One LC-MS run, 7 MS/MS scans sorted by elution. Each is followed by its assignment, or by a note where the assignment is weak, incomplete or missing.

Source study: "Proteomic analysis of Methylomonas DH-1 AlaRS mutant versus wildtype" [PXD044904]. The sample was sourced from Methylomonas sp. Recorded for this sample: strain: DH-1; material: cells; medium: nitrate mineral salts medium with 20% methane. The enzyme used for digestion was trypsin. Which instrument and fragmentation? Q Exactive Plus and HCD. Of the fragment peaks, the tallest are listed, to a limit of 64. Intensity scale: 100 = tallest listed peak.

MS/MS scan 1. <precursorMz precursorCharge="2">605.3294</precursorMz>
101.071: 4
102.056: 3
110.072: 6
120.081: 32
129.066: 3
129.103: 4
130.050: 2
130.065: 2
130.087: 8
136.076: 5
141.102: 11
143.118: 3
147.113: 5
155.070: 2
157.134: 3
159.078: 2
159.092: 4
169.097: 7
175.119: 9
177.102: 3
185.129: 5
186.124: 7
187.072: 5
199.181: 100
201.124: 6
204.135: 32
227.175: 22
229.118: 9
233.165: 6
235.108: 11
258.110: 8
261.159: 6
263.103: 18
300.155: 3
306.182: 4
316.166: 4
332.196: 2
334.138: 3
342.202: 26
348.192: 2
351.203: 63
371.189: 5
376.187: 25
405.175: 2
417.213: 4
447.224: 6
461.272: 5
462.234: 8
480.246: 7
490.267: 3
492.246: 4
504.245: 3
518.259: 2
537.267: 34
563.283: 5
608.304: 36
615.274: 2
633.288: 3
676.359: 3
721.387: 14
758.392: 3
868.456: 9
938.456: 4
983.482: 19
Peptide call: IIDFLAGE[Carbamidomethyl]FK (0.30); alternatively IIDFLAGEFK[Carbamidomethyl] (0.15)
The fragments leave the site open.
Fragment matches (top candidate):
101.071: 4 [int(AG-CO)]
102.056: 3 [none]
110.072: 6 [none]
120.081: 32 [Imm-F]
129.066: 3 [int(AG)]
129.103: 4 [y1-H2O]
130.050: 2 [none]
130.065: 2 [none]
130.087: 8 [y1-NH3]
136.076: 5 [none]
141.102: 11 [none]
143.118: 3 [none]
147.113: 5 [y1]
155.070: 2 [none]
157.134: 3 [int(LA-CO)]
159.078: 2 [none]
159.092: 4 [none]
169.097: 7 [none]
175.119: 9 [none]
177.102: 3 [none]
185.129: 5 [int(LA)]
186.124: 7 [none]
187.072: 5 [none]
199.181: 100 [a2]
201.124: 6 [int(ID-CO)]
204.135: 32 [none]
227.175: 22 [b2]
229.118: 9 [int(ID)]
233.165: 6 [int(FL-CO)]
235.108: 11 [int(DF-CO)]
258.110: 8 [none]
261.159: 6 [int(FL)]
263.103: 18 [int(DF)]
300.155: 3 [none]
306.182: 4 [none]
316.166: 4 [none]
332.196: 2 [int(FLA)]
334.138: 3 [int(E[Carbamidomethyl]F)]
342.202: 26 [b3]
348.192: 2 [none]
351.203: 63 [none]
371.189: 5 [none]
376.187: 25 [int(IDF)]
405.175: 2 [none]
417.213: 4 [none]
447.224: 6 [int(DFLA)]
461.272: 5 [none]
462.234: 8 [y3-H2O]
480.246: 7 [y3]
490.267: 3 [none]
492.246: 4 [y8^2]
504.245: 3 [none]
518.259: 2 [none]
537.267: 34 [y4]
563.283: 5 [none]
608.304: 36 [y5]
615.274: 2 [none]
633.288: 3 [none]
676.359: 3 [none]
721.387: 14 [y6]
758.392: 3 [none]
868.456: 9 [y7]
938.456: 4 [none]
983.482: 19 [y8]

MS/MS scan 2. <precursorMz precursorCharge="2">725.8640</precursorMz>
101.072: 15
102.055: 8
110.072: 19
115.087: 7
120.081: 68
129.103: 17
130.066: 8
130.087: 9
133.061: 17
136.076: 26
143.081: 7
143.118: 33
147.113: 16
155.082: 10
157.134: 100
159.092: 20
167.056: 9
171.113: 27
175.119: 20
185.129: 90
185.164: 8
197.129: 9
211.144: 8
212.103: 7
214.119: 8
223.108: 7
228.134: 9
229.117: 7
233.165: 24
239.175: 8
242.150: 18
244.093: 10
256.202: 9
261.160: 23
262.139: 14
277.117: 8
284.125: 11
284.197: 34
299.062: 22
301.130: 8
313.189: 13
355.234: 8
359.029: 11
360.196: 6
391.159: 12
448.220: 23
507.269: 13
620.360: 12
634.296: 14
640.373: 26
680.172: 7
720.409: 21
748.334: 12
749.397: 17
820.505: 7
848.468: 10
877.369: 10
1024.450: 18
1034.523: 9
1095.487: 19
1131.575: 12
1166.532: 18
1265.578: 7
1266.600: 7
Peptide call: AIVAAFENWWDK via the M+1 peak (0.99)
Backbone bonds with an ion: 10 of 11
Fragment matches:
101.072: 15 [none]
102.055: 8 [Imm-E]
110.072: 19 [none]
115.087: 7 [int(AA-CO)]
120.081: 68 [Imm-F]
129.103: 17 [y1-H2O]
130.066: 8 [none]
130.087: 9 [y1-NH3]
133.061: 17 [none]
136.076: 26 [none]
143.081: 7 [int(AA)]
143.118: 33 [int(VA-CO)]
147.113: 16 [y1]
155.082: 10 [none]
157.134: 100 [a2]
159.092: 20 [Imm-W]
167.056: 9 [none]
171.113: 27 [int(VA)]
175.119: 20 [none]
185.129: 90 [b2]
185.164: 8 [none]
197.129: 9 [none]
211.144: 8 [none]
212.103: 7 [none]
214.119: 8 [none]
223.108: 7 [none]
228.134: 9 [none]
229.117: 7 [none]
233.165: 24 [none]
239.175: 8 [none]
242.150: 18 [int(VAA)]
244.093: 10 [int(EN)]
256.202: 9 [a3]
261.160: 23 [none]
262.139: 14 [y2]
277.117: 8 [int(FE)]
284.125: 11 [none]
284.197: 34 [b3]
299.062: 22 [none]
301.130: 8 [int(NW)]
313.189: 13 [none]
355.234: 8 [b4]
359.029: 11 [none]
360.196: 6 [none]
391.159: 12 [int(FEN)]
448.220: 23 [y3]
507.269: 13 [none]
620.360: 12 [none]
634.296: 14 [y4]
640.373: 26 [none]
680.172: 7 [none]
720.409: 21 [none]
748.334: 12 [y5]
749.397: 17 [none]
820.505: 7 [none]
848.468: 10 [none]
877.369: 10 [y6]
1024.450: 18 [y7]
1034.523: 9 [none]
1095.487: 19 [y8]
1131.575: 12 [none]
1166.532: 18 [y9]
1265.578: 7 [y10]
1266.600: 7 [none]

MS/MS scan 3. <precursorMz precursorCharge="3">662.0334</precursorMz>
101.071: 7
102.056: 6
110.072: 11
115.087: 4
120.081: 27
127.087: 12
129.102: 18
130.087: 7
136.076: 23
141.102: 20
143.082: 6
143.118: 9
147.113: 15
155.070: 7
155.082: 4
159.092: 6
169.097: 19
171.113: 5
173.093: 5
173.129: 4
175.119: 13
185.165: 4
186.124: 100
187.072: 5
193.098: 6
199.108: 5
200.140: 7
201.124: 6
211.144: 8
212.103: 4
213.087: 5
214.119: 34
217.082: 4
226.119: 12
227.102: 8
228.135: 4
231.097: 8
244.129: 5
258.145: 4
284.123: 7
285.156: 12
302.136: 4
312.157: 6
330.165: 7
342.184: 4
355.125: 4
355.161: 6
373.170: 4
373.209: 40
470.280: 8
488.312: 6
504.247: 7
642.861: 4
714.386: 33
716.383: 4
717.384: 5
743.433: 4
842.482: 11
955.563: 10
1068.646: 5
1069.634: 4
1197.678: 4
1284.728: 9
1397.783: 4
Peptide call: NVAATELSEILKPLMPEK via the M+1 peak (0.99)
Backbone bonds with an ion: 11 of 17
Fragment matches:
101.071: 7 [none]
102.056: 6 [Imm-E]
110.072: 11 [none]
115.087: 4 [int(AA-CO)]
120.081: 27 [none]
127.087: 12 [none]
129.102: 18 [y1-H2O]
130.087: 7 [y1-NH3]
136.076: 23 [none]
141.102: 20 [none]
143.082: 6 [int(AA)]
143.118: 9 [int(VA-CO)]
147.113: 15 [y1]
155.070: 7 [none]
155.082: 4 [int(AT-H2O)]
159.092: 6 [none]
169.097: 19 [none]
171.113: 5 [int(VA)]
173.093: 5 [int(AT)]
173.129: 4 [int(LS-CO)]
175.119: 13 [none]
185.165: 4 [none]
186.124: 100 [a2]
187.072: 5 [none]
193.098: 6 [none]
199.108: 5 [int(PE-CO)]
200.140: 7 [none]
201.124: 6 [int(LS)]
211.144: 8 [int(PL)]
212.103: 4 [none]
213.087: 5 [int(TE-H2O)]
214.119: 34 [b2]
217.082: 4 [int(SE)]
226.119: 12 [int(AAT-H2O)]
227.102: 8 [int(PE)]
228.135: 4 [none]
231.097: 8 [int(TE)]
244.129: 5 [int(AAT)]
258.145: 4 [y2-H2O]
284.123: 7 [int(ATE-H2O)]
285.156: 12 [b3]
302.136: 4 [int(ATE)]
312.157: 6 [int(ELS-H2O)]
330.165: 7 [int(ELS)]
342.184: 4 [int(PLM)]
355.125: 4 [none]
355.161: 6 [none]
373.170: 4 [int(AATE)]
373.209: 40 [y3]
470.280: 8 [int(KPLM)]
488.312: 6 [none]
504.247: 7 [y4]
642.861: 4 [y11^2]
714.386: 33 [y6]
716.383: 4 [none]
717.384: 5 [none]
743.433: 4 [none]
842.482: 11 [y7]
955.563: 10 [y8]
1068.646: 5 [y9]
1069.634: 4 [none]
1197.678: 4 [y10]
1284.728: 9 [y11]
1397.783: 4 [none]

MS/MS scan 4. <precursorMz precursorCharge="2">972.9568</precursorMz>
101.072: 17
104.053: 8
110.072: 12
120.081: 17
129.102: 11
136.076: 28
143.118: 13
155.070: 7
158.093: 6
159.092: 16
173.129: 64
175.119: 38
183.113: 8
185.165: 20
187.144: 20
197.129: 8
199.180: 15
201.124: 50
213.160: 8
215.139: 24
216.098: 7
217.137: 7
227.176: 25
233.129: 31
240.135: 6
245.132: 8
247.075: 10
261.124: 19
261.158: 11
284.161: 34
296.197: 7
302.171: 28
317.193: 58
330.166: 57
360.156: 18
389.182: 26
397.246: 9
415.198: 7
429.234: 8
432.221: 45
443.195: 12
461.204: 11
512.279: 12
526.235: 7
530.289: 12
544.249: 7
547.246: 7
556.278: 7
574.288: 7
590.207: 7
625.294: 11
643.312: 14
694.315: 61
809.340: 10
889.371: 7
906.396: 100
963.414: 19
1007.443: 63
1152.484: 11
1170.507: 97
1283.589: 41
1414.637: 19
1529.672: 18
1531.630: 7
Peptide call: TVTLDMLYTPDFDDAAR via the M+1 peak (0.99)
Backbone bonds with an ion: 13 of 16
Fragment matches:
101.072: 17 [none]
104.053: 8 [Imm-M]
110.072: 12 [none]
120.081: 17 [Imm-F]
129.102: 11 [none]
136.076: 28 [Imm-Y]
143.118: 13 [none]
155.070: 7 [none]
158.093: 6 [y1-NH3]
159.092: 16 [none]
173.129: 64 [a2]
175.119: 38 [y1]
183.113: 8 [b2-H2O]
185.165: 20 [none]
187.144: 20 [int(TL-CO)]
197.129: 8 [int(TL-H2O)]
199.180: 15 [none]
201.124: 50 [b2]
213.160: 8 [none]
215.139: 24 [int(TL)]
216.098: 7 [none]
217.137: 7 [int(ML-CO)]
227.176: 25 [none]
233.129: 31 [none]
240.135: 6 [none]
245.132: 8 [int(ML)]
247.075: 10 [int(DM)]
261.124: 19 [none]
261.158: 11 [none]
284.161: 34 [b3-H2O]
296.197: 7 [none]
302.171: 28 [b3]
317.193: 58 [y3]
330.166: 57 [int(TLD)]
360.156: 18 [int(LDM)]
389.182: 26 [none]
397.246: 9 [b4-H2O]
415.198: 7 [y4-NH3]
429.234: 8 [int(VTLD)]
432.221: 45 [y4]
443.195: 12 [none]
461.204: 11 [int(TLDM)]
512.279: 12 [none]
526.235: 7 [none]
530.289: 12 [none]
544.249: 7 [none]
547.246: 7 [y5]
556.278: 7 [none]
574.288: 7 [none]
590.207: 7 [int(PDFDD)]
625.294: 11 [none]
643.312: 14 [b6-H2O]
694.315: 61 [y6]
809.340: 10 [y7]
889.371: 7 [y8-NH3]
906.396: 100 [y8]
963.414: 19 [none]
1007.443: 63 [y9]
1152.484: 11 [none]
1170.507: 97 [y10]
1283.589: 41 [y11]
1414.637: 19 [y12]
1529.672: 18 [none]
1531.630: 7 [none]

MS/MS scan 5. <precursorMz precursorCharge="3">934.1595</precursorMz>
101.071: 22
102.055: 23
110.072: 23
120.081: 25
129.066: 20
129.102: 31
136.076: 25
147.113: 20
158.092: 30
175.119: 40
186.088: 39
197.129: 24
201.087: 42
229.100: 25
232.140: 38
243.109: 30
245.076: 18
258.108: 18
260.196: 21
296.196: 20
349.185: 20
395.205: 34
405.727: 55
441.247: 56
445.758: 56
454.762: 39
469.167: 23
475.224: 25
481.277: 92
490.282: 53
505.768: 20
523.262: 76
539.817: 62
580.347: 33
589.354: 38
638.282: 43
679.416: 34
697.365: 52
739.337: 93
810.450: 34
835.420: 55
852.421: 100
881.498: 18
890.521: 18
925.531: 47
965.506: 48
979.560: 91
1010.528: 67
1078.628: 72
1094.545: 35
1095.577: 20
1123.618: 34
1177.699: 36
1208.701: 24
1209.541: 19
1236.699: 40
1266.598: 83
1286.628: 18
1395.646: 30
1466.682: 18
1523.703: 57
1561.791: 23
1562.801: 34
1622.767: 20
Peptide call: VPVVQGVQTAVVVGAEGDEILTDQYGR via the M+1 peak (0.99)
Backbone bonds with an ion: 19 of 26
Fragment matches:
101.071: 22 [Imm-Q]
102.055: 23 [Imm-E]
110.072: 23 [none]
120.081: 25 [none]
129.066: 20 [int(GA)]
129.102: 31 [none]
136.076: 25 [Imm-Y]
147.113: 20 [none]
158.092: 30 [y1-NH3]
175.119: 40 [y1]
186.088: 39 [int(QG)]
197.129: 24 [b2]
201.087: 42 [int(AE)]
229.100: 25 [none]
232.140: 38 [y2]
243.109: 30 [none]
245.076: 18 [int(DE)]
258.108: 18 [int(GAE)]
260.196: 21 [none]
296.196: 20 [b3]
349.185: 20 [none]
395.205: 34 [y3]
405.727: 55 [none]
441.247: 56 [none]
445.758: 56 [none]
454.762: 39 [none]
469.167: 23 [none]
475.224: 25 [none]
481.277: 92 [int(PVVQG)]
490.282: 53 [none]
505.768: 20 [none]
523.262: 76 [y4]
539.817: 62 [none]
580.347: 33 [b6]
589.354: 38 [none]
638.282: 43 [none]
679.416: 34 [b7]
697.365: 52 [none]
739.337: 93 [y6]
810.450: 34 [none]
835.420: 55 [none]
852.421: 100 [y7]
881.498: 18 [none]
890.521: 18 [none]
925.531: 47 [none]
965.506: 48 [y8]
979.560: 91 [b10]
1010.528: 67 [none]
1078.628: 72 [b11]
1094.545: 35 [y9]
1095.577: 20 [none]
1123.618: 34 [none]
1177.699: 36 [b12]
1208.701: 24 [none]
1209.541: 19 [none]
1236.699: 40 [none]
1266.598: 83 [y11]
1286.628: 18 [none]
1395.646: 30 [y12]
1466.682: 18 [y13]
1523.703: 57 [y14]
1561.791: 23 [none]
1562.801: 34 [none]
1622.767: 20 [y15]

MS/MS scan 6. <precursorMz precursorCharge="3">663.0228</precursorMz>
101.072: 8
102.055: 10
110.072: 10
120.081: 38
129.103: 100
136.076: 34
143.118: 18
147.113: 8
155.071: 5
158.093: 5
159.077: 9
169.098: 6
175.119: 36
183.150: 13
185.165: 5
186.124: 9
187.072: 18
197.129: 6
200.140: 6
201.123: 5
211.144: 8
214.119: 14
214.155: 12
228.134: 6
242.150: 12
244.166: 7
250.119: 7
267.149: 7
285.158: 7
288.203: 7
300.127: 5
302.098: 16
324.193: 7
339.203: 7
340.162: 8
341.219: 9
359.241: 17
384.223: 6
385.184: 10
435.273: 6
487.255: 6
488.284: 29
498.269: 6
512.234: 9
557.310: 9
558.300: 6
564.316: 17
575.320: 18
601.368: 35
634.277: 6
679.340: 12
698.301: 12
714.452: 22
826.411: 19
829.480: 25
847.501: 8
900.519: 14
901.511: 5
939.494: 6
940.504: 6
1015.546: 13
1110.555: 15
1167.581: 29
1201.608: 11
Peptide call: QIVYAPLGEDADLLEAIR via the M+1 peak (0.99)
Backbone bonds with an ion: 13 of 17
Fragment matches:
101.072: 8 [a1]
102.055: 10 [Imm-E]
110.072: 10 [none]
120.081: 38 [none]
129.103: 100 [none]
136.076: 34 [Imm-Y]
143.118: 18 [none]
147.113: 8 [none]
155.071: 5 [none]
158.093: 5 [y1-NH3]
159.077: 9 [none]
169.098: 6 [none]
175.119: 36 [y1]
183.150: 13 [none]
185.165: 5 [none]
186.124: 9 [none]
187.072: 18 [none]
197.129: 6 [none]
200.140: 6 [none]
201.123: 5 [none]
211.144: 8 [none]
214.119: 14 [none]
214.155: 12 [a2]
228.134: 6 [none]
242.150: 12 [b2]
244.166: 7 [none]
250.119: 7 [none]
267.149: 7 [none]
285.158: 7 [none]
288.203: 7 [y2]
300.127: 5 [none]
302.098: 16 [int(GED)]
324.193: 7 [b3-NH3]
339.203: 7 [int(APLG)]
340.162: 8 [none]
341.219: 9 [b3]
359.241: 17 [y3]
384.223: 6 [none]
385.184: 10 [none]
435.273: 6 [none]
487.255: 6 [b4-NH3]
488.284: 29 [y4]
498.269: 6 [none]
512.234: 9 [int(PLGED)]
557.310: 9 [b5-H2O]
558.300: 6 [none]
564.316: 17 [none]
575.320: 18 [b5]
601.368: 35 [y5]
634.277: 6 [none]
679.340: 12 [none]
698.301: 12 [none]
714.452: 22 [y6]
826.411: 19 [none]
829.480: 25 [y7]
847.501: 8 [none]
900.519: 14 [y8]
901.511: 5 [none]
939.494: 6 [none]
940.504: 6 [none]
1015.546: 13 [y9]
1110.555: 15 [none]
1167.581: 29 [none]
1201.608: 11 [y11]

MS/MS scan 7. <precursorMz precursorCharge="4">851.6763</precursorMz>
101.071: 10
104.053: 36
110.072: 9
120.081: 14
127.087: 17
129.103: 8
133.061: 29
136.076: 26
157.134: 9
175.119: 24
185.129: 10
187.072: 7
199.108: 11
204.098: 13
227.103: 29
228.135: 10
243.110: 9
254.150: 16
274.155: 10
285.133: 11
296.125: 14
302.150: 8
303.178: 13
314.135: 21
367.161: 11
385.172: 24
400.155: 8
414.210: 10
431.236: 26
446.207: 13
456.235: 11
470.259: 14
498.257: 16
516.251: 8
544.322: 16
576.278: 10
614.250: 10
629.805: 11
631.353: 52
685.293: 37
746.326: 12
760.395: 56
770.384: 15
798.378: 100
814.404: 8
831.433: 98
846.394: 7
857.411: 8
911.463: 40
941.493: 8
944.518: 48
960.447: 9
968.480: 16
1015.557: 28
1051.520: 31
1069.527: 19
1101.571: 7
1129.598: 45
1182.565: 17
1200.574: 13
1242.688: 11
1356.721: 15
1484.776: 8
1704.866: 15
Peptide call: FHDVDALIGTMPESAIGYQNLNALAESIQQR via the M+2 peak (0.99)
Backbone bonds with an ion: 22 of 30
Fragment matches:
101.071: 10 [Imm-Q]
104.053: 36 [Imm-M]
110.072: 9 [Imm-H]
120.081: 14 [Imm-F]
127.087: 17 [none]
129.103: 8 [none]
133.061: 29 [none]
136.076: 26 [Imm-Y]
157.134: 9 [int(AL-CO)]
175.119: 24 [y1]
185.129: 10 [int(AL)]
187.072: 7 [int(DA)]
199.108: 11 [int(PE-CO)]
204.098: 13 [none]
227.103: 29 [int(PE)]
228.135: 10 [int(NL)]
243.110: 9 [int(QN)]
254.150: 16 [none]
274.155: 10 [none]
285.133: 11 [b2]
296.125: 14 [int(PES-H2O)]
302.150: 8 [none]
303.178: 13 [y2]
314.135: 21 [int(PES)]
367.161: 11 [none]
385.172: 24 [int(PESA)]
400.155: 8 [none]
414.210: 10 [y3-NH3]
431.236: 26 [y3]
446.207: 13 [none]
456.235: 11 [b8^2]
470.259: 14 [none]
498.257: 16 [int(PESAI)]
516.251: 8 [none]
544.322: 16 [y4]
576.278: 10 [none]
614.250: 10 [b5]
629.805: 11 [none]
631.353: 52 [y5]
685.293: 37 [b6]
746.326: 12 [none]
760.395: 56 [y6]
770.384: 15 [a7]
798.378: 100 [b7]
814.404: 8 [y7-NH3]
831.433: 98 [y7]
846.394: 7 [none]
857.411: 8 [none]
911.463: 40 [b8]
941.493: 8 [none]
944.518: 48 [y8]
960.447: 9 [none]
968.480: 16 [b9]
1015.557: 28 [y9]
1051.520: 31 [b10-H2O]
1069.527: 19 [b10]
1101.571: 7 [y20^2]
1129.598: 45 [y10]
1182.565: 17 [b11-H2O]
1200.574: 13 [b11]
1242.688: 11 [y11]
1356.721: 15 [y12]
1484.776: 8 [y13]
1704.866: 15 [y15]